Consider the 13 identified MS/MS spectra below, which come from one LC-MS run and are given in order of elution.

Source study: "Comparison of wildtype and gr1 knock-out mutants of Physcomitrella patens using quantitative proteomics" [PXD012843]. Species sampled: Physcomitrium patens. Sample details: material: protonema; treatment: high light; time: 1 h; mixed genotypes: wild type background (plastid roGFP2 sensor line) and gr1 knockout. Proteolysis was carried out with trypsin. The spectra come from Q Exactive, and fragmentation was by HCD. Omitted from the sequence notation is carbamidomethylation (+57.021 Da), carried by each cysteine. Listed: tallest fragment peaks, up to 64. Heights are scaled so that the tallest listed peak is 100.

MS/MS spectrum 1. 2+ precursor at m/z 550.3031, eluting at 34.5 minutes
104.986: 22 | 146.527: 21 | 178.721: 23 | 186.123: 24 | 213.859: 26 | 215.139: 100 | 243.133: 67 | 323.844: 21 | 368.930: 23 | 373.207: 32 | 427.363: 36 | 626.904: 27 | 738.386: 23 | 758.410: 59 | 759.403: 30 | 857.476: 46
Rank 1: ELVAEGKPEK (strong, 90%)
Explained peaks: 373.207 [y3]; 758.410 [y7]; 857.476 [y8]; 243.133 [b2]; 215.139 [a2]; 186.123 [internal GK]

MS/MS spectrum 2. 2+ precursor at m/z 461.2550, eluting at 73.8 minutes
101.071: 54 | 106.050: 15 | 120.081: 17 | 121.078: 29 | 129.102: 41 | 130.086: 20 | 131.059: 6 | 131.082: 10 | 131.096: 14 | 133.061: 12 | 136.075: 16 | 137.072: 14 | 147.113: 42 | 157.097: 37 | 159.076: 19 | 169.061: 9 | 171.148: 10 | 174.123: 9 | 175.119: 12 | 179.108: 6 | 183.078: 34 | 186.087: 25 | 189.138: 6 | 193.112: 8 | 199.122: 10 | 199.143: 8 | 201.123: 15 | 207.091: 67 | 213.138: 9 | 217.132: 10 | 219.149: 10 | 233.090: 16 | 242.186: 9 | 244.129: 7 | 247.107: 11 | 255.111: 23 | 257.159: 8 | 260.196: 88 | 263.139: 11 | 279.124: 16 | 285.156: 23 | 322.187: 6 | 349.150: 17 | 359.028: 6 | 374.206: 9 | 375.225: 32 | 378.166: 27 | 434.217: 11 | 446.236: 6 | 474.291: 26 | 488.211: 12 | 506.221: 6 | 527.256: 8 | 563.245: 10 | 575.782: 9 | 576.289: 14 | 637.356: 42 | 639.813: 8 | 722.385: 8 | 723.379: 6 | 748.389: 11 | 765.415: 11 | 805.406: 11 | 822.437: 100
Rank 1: VGQYVDIK (very strong, 99%)
Explained peaks: 147.113 [y1]; 260.196 [y2]; 375.225 [y3]; 474.291 [y4]; 637.356 [y5]; 765.415 [y6]; 822.437 [y7]; 157.097 [b2]; 285.156 [b3]; 130.086 [y1-NH3]; 242.186 [y2-H2O]; 748.389 [y6-NH3]; 374.206 [y6-H2O^2]; 805.406 [y7-NH3]; 129.102 [a2]; 257.159 [a3]; 186.087 [internal GQ]; 263.139 [internal YV]; 349.150 [internal GQY]; 378.166 [internal YVD]; 506.221 [internal QYVD]; 101.071 [imm Q]; 136.075 [imm Y]

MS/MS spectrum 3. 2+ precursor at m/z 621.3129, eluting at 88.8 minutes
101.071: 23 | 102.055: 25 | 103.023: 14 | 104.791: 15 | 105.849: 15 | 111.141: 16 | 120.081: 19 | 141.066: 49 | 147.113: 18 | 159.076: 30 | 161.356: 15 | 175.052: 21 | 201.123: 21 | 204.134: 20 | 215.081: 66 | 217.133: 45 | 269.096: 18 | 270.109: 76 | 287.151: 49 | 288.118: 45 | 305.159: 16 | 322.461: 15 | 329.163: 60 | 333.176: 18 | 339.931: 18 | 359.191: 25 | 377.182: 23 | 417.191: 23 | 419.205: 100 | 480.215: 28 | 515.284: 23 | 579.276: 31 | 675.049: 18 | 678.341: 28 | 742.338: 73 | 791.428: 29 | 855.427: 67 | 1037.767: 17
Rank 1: GTEVLYVM(ox)EGK (strong, 90%)
Explained peaks: 147.113 [y1]; 204.134 [y2]; 333.176 [y3]; 480.215 [y4]; 579.276 [y5]; 742.338 [y6]; 855.427 [y7]; 159.076 [b2]; 288.118 [b3]; 515.284 [y5-CH4SO]; 678.341 [y6-CH4SO]; 791.428 [y7-CH4SO]; 419.205 [y7-H2O^2]; 141.066 [b2-H2O]; 270.109 [b3-H2O]; 102.055 [imm E]

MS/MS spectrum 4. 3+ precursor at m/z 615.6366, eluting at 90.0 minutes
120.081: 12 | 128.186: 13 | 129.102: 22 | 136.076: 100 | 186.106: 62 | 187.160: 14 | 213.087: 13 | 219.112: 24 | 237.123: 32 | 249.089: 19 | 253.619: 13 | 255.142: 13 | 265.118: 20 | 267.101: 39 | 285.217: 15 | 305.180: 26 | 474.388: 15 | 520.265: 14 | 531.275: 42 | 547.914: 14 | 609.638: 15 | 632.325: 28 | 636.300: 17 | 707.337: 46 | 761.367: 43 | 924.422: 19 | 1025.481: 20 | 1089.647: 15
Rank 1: KTDAGYALTYETPEGTK (very strong, 99%)
Explained peaks: 305.180 [y3]; 531.275 [y5]; 632.325 [y6]; 761.367 [y7]; 924.422 [y8]; 1025.481 [y9]; 237.123 [b5^2]; 636.300 [b6]; 707.337 [b7]; 129.102 [y1-H2O]; 609.638 [prec-H2O^3]; 265.118 [internal TY]; 136.076 [imm Y]

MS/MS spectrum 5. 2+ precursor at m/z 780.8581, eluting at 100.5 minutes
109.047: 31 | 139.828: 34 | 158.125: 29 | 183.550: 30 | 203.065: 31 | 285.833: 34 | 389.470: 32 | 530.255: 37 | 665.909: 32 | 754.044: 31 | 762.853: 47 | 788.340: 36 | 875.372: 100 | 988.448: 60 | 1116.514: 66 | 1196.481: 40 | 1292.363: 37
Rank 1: SDLEGAISEEPEER (strong, 90%)
Explained peaks: 530.255 [y4]; 788.340 [y6]; 875.372 [y7]; 988.448 [y8]; 1116.514 [y10]; 203.065 [b2]

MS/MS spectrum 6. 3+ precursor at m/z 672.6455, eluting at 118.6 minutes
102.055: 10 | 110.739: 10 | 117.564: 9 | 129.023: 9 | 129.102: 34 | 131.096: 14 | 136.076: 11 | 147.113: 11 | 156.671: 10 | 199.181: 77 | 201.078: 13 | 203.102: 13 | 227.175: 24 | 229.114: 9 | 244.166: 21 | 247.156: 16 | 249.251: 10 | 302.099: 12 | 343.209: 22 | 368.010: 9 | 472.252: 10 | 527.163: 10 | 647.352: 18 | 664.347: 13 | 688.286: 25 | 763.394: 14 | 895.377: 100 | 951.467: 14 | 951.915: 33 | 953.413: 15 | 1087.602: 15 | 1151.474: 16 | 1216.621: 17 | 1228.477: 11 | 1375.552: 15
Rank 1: ILGDEISHEEEEYEAPR (strong, 90%)
Explained peaks: 343.209 [y3]; 472.252 [y4]; 1151.474 [y9]; 1375.552 [y11]; 688.286 [y11^2]; 895.377 [y15^2]; 951.915 [y16^2]; 227.175 [b2]; 199.181 [a2]; 302.099 [internal GDE]; 102.055 [imm E]; 136.076 [imm Y]

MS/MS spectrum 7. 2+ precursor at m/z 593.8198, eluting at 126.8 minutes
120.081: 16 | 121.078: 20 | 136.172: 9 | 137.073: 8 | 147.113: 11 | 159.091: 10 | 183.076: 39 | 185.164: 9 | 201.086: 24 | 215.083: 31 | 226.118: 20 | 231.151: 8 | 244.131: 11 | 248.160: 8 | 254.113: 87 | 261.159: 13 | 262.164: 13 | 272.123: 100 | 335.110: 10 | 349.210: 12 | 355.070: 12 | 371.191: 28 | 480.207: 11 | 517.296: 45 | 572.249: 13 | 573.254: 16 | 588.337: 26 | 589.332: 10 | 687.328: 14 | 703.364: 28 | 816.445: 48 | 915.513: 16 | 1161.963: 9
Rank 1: (ac)-ASAVLDAPATTK (very strong, 99%)
Explained peaks: 147.113 [y1]; 248.160 [y2]; 349.210 [y3]; 517.296 [y5]; 588.337 [y6]; 703.364 [y7]; 816.445 [y8]; 915.513 [y9]; 201.086 [b2]; 272.123 [b3]; 371.191 [b4]; 183.076 [b2-H2O]; 254.113 [b3-H2O]; 244.131 [a3]

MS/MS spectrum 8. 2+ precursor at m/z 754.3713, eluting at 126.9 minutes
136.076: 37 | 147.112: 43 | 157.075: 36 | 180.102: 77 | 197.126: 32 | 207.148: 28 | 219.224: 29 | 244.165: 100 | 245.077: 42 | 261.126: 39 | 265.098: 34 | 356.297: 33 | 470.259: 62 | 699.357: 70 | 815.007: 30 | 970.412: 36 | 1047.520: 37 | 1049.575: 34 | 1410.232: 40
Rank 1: LM(ox)EAVDSYIPEPK (strong, 90%)
Explained peaks: 147.112 [y1]; 244.165 [y2]; 470.259 [y4]; 261.126 [b2]; 197.126 [b2-CH4SO]; 136.076 [imm Y]

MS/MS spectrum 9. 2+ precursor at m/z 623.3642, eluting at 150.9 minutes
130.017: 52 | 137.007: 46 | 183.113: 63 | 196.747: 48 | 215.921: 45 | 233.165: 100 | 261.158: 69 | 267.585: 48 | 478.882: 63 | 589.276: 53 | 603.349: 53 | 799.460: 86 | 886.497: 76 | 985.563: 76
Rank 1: IFVSPVSDIIR (strong, 90%)
Explained peaks: 603.349 [y5]; 799.460 [y7]; 886.497 [y8]; 985.563 [y9]; 261.158 [b2]; 233.165 [a2]

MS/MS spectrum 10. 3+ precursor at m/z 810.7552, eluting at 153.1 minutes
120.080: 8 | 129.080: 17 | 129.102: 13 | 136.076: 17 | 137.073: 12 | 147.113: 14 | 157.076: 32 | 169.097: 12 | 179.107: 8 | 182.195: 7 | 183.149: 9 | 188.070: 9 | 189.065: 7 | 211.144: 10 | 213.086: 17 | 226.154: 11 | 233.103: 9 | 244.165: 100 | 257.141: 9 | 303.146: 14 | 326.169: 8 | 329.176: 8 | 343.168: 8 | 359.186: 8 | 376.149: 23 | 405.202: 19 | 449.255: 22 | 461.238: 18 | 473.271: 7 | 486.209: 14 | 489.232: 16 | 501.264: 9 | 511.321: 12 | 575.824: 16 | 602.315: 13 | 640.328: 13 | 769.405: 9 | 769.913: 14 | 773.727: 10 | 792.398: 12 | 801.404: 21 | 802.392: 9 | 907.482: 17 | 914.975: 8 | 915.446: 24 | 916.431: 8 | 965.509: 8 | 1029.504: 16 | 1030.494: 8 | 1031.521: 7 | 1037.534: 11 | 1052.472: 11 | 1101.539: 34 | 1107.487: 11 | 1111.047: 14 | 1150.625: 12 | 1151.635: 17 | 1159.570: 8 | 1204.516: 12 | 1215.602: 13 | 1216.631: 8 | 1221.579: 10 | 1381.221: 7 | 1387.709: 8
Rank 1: LPDYILDYEGTPGKDEIPAVPK (strong, 90%)
Explained peaks: 147.113 [y1]; 244.165 [y2]; 511.321 [y5]; 575.824 [y11^2]; 914.975 [y17^2]; 211.144 [b2]; 326.169 [b3]; 489.232 [b4]; 602.315 [b5]; 129.102 [y1-H2O]; 226.154 [y2-H2O]; 792.398 [y15-NH3^2]; 1101.539 [y20-H2O^2]; 183.149 [a2]; 461.238 [a4]; 376.149 [internal PDY]; 640.328 [internal PGKDEI]; 136.076 [imm Y]

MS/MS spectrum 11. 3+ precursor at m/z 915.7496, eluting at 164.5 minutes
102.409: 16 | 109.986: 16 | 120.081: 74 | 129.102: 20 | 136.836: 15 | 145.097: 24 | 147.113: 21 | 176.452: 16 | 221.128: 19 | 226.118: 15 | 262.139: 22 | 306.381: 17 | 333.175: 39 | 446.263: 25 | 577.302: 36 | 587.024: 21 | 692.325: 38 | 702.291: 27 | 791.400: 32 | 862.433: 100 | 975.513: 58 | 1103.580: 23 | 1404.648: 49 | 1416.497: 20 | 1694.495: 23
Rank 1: TASCGATACVNTFGDEQLAVDMLADK (strong, 90%)
Explained peaks: 147.113 [y1]; 262.139 [y2]; 333.175 [y3]; 446.263 [y4]; 577.302 [y5]; 692.325 [y6]; 791.400 [y7]; 862.433 [y8]; 975.513 [y9]; 1103.580 [y10]; 1404.648 [y13]; 129.102 [y1-H2O]; 702.291 [b8-H2O]; 145.097 [a2]; 120.081 [imm F]

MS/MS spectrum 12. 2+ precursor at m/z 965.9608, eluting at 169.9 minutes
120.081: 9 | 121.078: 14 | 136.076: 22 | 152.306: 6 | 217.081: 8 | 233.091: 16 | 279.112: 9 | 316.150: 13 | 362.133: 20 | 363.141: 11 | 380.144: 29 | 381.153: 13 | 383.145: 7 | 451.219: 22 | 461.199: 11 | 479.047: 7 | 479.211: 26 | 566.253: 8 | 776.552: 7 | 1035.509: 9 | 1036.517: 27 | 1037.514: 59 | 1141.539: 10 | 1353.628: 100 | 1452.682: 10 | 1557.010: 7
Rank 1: YSEVVPDTVIFDDFER (strong, 90%)
Explained peaks: 451.219 [y3]; 566.253 [y4]; 1141.539 [y9]; 1353.628 [y11]; 1452.682 [y12]; 380.144 [b3]; 479.211 [b4]; 233.091 [b2-H2O]; 362.133 [b3-H2O]; 461.199 [b4-H2O]; 217.081 [internal SE]; 316.150 [internal SEV]; 120.081 [imm F]; 136.076 [imm Y]

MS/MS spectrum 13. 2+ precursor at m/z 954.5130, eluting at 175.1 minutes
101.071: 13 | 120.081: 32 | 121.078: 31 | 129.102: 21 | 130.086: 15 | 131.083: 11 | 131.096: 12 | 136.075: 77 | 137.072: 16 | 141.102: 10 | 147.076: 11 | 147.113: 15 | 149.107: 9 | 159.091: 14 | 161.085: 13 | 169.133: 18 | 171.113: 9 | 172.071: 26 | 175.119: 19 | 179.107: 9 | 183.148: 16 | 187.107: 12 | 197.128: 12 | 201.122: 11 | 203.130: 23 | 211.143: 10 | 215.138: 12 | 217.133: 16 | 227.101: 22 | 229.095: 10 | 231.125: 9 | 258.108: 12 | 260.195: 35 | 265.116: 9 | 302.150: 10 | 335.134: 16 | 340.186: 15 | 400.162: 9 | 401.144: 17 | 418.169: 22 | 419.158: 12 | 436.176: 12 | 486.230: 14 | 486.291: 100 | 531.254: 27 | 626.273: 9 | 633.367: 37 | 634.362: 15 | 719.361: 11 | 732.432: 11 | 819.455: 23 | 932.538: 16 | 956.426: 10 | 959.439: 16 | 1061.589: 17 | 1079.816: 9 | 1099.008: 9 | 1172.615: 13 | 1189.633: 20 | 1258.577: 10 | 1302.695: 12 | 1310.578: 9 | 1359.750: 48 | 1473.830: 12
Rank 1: GNYTLGLQEISVFPEIK (very strong, 99%)
Explained peaks: 147.113 [y1]; 260.195 [y2]; 486.291 [y4]; 633.367 [y5]; 732.432 [y6]; 819.455 [y7]; 932.538 [y8]; 1061.589 [y9]; 1189.633 [y10]; 1359.750 [y12]; 172.071 [b2]; 335.134 [b3]; 436.176 [b4]; 719.361 [b7]; 129.102 [y1-H2O]; 130.086 [y1-NH3]; 1172.615 [y10-NH3]; 418.169 [b4-H2O]; 419.158 [b4-NH3]; 531.254 [b5-H2O]; 959.439 [b9-NH3]; 171.113 [internal LG]; 187.107 [internal SV]; 197.128 [internal TL-H2O]; 201.122 [internal IS]; 215.138 [internal TL]; 227.101 [internal PE]; 258.108 [internal QE]; 265.116 [internal YT]; 340.186 [internal PEI]; 101.071 [imm Q]; 120.081 [imm F]; 136.075 [imm Y]